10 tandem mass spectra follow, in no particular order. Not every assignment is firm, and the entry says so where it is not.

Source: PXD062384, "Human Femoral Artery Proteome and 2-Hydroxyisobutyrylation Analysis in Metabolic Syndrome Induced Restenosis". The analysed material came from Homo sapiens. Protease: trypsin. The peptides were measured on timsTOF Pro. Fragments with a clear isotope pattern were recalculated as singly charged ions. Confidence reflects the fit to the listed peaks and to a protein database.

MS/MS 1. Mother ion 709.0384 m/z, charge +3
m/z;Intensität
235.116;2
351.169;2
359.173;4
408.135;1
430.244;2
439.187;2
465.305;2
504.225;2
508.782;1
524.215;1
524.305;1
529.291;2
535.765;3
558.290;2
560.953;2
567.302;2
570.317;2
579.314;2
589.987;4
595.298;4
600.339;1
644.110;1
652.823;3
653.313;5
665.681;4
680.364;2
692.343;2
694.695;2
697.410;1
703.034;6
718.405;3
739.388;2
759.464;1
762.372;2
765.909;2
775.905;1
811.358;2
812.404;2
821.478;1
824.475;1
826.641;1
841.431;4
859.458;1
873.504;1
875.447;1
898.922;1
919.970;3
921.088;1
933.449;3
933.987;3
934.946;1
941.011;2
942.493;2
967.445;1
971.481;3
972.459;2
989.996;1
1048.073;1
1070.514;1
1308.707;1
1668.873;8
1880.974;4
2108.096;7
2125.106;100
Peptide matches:
* MLNVHLLPHTHDDVGWLK, probability 85%
* none of these, probability 15%
Assignments:
359.173 b3
535.765 y9++
567.302 a5
595.298 b5
652.823 y11++
703.034 prec-H2O+++
762.372 b13++
765.909 y13++
821.478 b7
875.447 y15-NH3++
933.449 b16++
989.996 b17++
1070.514 y9
1880.974 y16
2125.106 prec

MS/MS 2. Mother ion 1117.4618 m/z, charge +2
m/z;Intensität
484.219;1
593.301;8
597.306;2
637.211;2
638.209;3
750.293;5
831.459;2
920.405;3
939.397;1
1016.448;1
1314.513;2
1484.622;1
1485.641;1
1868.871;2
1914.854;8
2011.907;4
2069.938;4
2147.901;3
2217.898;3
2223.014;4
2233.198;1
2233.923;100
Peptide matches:
* C[+119.0041]PPGYIGLSC[+57.0215]QDC[+57.0215]APGYTR, probability 40%
* none of these, probability 60%
Assignments:
593.301 y5
637.211 b5
750.293 b6
920.405 b8
939.397 y8
1314.513 y11
1484.622 y13
1914.854 y17
2011.907 y18

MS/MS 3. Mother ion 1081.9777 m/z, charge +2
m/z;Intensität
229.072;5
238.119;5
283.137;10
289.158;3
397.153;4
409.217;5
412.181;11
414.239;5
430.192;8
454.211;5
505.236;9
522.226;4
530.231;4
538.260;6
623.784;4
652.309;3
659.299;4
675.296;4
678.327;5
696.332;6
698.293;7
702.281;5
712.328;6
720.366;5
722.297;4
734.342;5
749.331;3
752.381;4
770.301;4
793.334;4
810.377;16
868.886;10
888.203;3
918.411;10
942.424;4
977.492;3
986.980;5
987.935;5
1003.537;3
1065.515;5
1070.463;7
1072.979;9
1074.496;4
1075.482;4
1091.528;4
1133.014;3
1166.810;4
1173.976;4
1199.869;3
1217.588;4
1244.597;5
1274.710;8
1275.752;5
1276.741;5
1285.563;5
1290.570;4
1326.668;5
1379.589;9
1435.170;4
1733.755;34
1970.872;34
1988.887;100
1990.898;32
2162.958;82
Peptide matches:
* SSPGTPGQAFYEMASFSENR, probability 90%
Assignments:
289.158 y2
412.181 b5-H2O
430.192 b5
505.236 y4
538.260 internal-PGTPGQ
652.309 y5
712.328 b8
810.377 y7
1070.463 y9
1072.979 prec-H2O++
1075.482 b11-H2O
1733.755 y15
1970.872 y18-H2O
1988.887 y18
2162.958 prec

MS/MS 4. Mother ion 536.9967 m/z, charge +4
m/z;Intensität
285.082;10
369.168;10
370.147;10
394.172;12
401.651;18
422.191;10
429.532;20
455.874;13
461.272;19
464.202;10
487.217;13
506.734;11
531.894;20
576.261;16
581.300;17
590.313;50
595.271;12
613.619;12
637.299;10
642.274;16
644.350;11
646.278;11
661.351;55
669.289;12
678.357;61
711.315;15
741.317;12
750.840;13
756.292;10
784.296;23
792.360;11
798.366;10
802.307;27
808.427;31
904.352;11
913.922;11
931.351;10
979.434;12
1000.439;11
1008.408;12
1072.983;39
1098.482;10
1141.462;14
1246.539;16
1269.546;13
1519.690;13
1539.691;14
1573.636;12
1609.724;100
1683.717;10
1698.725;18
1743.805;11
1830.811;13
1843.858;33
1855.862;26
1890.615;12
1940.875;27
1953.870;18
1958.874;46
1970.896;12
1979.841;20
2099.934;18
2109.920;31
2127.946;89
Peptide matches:
* WDTNKVDHHTDKYENN[+0.9840]K, probability 25%
* WDTNKVDHHTDKYEN[+0.9840]NK, probability 10%
* none of these, probability 65%
The site of the modification is ambiguous.
Assignments (best match):
429.532 y10+++
487.217 y4-H2O
506.734 y8++
750.840 y12++
913.922 y15-NH3++
979.434 b8-NH3
1072.983 prec++
1269.546 y10-NH3
1843.858 y15
1940.875 y16-H2O
1958.874 y16

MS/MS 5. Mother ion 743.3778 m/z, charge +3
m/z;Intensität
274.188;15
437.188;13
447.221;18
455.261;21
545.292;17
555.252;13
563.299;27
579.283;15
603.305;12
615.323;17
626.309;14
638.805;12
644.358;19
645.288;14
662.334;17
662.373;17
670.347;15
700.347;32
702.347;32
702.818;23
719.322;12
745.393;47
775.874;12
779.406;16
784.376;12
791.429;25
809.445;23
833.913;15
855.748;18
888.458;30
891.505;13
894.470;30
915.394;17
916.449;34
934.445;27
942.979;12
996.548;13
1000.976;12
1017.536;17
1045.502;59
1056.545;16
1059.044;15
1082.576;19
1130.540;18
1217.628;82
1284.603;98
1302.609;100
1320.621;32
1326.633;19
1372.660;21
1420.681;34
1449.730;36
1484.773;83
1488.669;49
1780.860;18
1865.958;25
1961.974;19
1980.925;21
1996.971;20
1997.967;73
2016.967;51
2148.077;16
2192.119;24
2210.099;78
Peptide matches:
* [+27.9949]-LVSNHSLHETSSVFVDSLTK, probability 75%
* LVS[+27.9949]NHSLHETSSVFVDSLTK, probability 15%
* none of these, probability 10%
The site of the modification is ambiguous.
Assignments (best match):
545.292 y5-H2O
563.299 y5
579.283 b5
644.358 y6-H2O
662.373 y6
779.406 b7
791.429 y7-H2O
809.445 y7
916.449 b8
934.445 b17++
1045.502 b9
1082.576 y10
1302.609 b12-H2O
1320.621 b12
1449.730 y13
1780.860 b16

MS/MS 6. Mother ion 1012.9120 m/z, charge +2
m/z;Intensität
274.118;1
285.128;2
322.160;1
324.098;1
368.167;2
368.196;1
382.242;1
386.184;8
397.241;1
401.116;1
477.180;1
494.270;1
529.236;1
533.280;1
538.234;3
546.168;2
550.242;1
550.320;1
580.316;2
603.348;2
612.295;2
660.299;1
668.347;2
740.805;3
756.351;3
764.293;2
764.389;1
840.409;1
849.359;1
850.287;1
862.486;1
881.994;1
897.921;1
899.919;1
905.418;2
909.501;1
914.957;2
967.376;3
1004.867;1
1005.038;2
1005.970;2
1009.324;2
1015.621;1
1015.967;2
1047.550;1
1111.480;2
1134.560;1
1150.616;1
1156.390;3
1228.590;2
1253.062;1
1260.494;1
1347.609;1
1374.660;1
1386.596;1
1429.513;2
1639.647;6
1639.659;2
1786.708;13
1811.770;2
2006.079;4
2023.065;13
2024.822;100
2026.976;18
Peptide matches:
* THFPIC[+57.0215]IFC[+57.0215]C[+57.0215]GC[+57.0215]C[+57.0215]HR, probability 90%
Assignments:
386.184 b3
756.351 b6
1009.324 y7
1156.390 y8
1429.513 y10
1639.647 y12
1786.708 y13
2024.822 prec

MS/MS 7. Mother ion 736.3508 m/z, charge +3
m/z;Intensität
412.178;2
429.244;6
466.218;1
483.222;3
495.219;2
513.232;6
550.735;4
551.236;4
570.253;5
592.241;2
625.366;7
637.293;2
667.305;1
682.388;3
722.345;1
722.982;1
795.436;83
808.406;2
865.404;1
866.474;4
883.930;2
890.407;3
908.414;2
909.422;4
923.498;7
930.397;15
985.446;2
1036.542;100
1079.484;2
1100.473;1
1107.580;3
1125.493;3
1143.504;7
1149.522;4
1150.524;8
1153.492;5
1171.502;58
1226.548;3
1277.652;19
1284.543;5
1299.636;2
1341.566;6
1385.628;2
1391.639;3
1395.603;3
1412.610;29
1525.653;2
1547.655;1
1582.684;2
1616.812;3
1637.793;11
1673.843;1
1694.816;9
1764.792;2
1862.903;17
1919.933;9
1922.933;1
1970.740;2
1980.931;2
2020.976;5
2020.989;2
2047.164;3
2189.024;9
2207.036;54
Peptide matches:
* GSPGPSGTPGDTGPPGLQGMPGER via the M+1 peak, probability 50%
* RIFQEHKNC[+57.0215]GEMSEIEAK via the M+1 peak, probability 10%
* none of these, probability 40%
The evidence is split between these peptides.
Assignments (best match):
483.222 b6

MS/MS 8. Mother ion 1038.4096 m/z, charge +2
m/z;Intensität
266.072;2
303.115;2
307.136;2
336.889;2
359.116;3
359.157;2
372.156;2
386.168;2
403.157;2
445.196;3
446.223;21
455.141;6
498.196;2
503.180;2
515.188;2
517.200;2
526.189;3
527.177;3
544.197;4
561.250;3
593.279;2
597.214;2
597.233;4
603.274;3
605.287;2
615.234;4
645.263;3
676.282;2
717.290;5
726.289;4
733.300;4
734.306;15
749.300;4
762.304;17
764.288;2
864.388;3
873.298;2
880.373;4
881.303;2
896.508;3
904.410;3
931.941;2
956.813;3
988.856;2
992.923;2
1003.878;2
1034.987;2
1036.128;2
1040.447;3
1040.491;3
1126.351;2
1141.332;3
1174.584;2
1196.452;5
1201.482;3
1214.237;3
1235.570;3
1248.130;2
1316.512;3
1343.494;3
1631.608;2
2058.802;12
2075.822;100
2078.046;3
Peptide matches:
* AGGDAGDAFDGFDFGDDPSDK, probability 90%
Assignments:
372.156 b5
446.223 y4
526.189 b7-H2O
544.197 b7
561.250 y5
597.233 b8-H2O
615.234 b8
676.282 y6
733.300 y7
734.306 a9
762.304 b9
880.373 y8
1196.452 b13
1343.494 b14

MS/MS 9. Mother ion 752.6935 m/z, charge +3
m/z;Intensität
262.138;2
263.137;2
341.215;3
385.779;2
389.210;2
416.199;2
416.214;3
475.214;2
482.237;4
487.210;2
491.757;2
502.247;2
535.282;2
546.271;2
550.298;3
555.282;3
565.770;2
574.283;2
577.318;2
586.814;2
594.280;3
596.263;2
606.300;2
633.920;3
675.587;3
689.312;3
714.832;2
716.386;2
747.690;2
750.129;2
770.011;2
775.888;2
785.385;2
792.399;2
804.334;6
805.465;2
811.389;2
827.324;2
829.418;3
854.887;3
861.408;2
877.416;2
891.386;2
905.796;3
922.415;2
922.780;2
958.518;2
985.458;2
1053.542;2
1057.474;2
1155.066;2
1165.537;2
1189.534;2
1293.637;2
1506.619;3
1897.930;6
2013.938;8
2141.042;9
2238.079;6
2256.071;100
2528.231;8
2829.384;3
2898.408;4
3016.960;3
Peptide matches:
* DKDQEVLLQTFLDDASPGDK with a sodium ion in place of a proton (+21.982 Da) (unlocalised), probability 90%
Assignments:
262.138 y2
416.214 y4
482.237 b8++
487.210 b4
546.271 b9++
574.283 y6
689.312 y7
804.334 y8
877.416 b15++
1165.537 y11
1897.930 y17
2141.042 y19
2256.071 prec

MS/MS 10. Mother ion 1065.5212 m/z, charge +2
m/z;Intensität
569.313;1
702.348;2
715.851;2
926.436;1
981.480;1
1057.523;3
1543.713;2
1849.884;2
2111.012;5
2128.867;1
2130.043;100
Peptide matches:
* APLASFN[+0.9840]HSSALYSNLSGHR, probability 85%
* none of these, probability 15%
Assignments:
569.313 y5
702.348 b7
926.436 b9
981.480 y18++
1543.713 y14
2130.043 prec